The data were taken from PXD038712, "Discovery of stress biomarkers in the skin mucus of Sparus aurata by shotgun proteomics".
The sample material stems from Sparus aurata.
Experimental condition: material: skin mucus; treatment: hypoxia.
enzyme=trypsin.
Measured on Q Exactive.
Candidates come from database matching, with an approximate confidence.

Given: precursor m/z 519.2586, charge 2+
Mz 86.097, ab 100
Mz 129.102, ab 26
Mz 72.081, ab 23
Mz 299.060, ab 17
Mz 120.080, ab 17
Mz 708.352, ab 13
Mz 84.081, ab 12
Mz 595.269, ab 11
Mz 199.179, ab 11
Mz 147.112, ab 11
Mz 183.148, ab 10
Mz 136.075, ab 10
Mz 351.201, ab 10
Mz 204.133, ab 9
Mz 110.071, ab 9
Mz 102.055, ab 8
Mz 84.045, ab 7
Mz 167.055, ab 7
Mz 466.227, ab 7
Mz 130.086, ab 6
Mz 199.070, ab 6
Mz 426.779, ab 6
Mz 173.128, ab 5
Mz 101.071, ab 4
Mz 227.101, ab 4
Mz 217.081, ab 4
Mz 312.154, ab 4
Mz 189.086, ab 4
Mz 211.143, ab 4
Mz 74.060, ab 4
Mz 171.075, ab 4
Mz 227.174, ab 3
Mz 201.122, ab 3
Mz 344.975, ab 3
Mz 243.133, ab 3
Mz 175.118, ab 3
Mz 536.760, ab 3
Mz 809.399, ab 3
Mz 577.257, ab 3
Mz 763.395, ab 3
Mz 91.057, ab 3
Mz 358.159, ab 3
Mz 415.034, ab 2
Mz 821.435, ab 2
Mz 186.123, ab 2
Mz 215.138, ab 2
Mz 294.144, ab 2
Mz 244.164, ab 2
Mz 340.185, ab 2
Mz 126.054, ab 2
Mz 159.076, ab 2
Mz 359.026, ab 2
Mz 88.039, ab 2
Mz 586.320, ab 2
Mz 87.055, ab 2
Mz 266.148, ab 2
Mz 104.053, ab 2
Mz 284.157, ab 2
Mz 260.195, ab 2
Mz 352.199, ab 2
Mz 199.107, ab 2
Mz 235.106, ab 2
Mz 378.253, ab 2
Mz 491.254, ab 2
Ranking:
  ESILEDFGK, confident, 99%
Modifications: none | Molecular formula: C46H72N10O17 | Calculated mass: 1036.5077 Da | Mass error: -4.9 ppm | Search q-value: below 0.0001 | Species: Sparus aurata | Neutral mass: 1036.503 Da | Order not shown by the fragments: E1-S2
Peak labels: 84.045 is imm E-H2O, 84.081 is imm K-NH3, 86.097 is imm L/I, 88.039 is imm D, 102.055 is a1, 120.080 is imm F, 129.102 is y1-H2O, 130.086 is y1-NH3, 147.112 is y1, 173.128 is SI-CO internal, 186.123 is y2-H2O, 189.086 is a2, 199.070 is b2-H2O, 199.179 is IL-CO internal, 201.122 is SI internal, 204.133 is y2, 215.138 is LE-CO internal, 217.081 is b2, 227.174 is IL internal, 243.133 is LE internal, 312.154 is b3-H2O, 351.201 is y3, 358.159 is LED internal, 466.227 is y4, 577.257 is y5-H2O, 595.269 is y5, 708.352 is y6, 821.435 is y7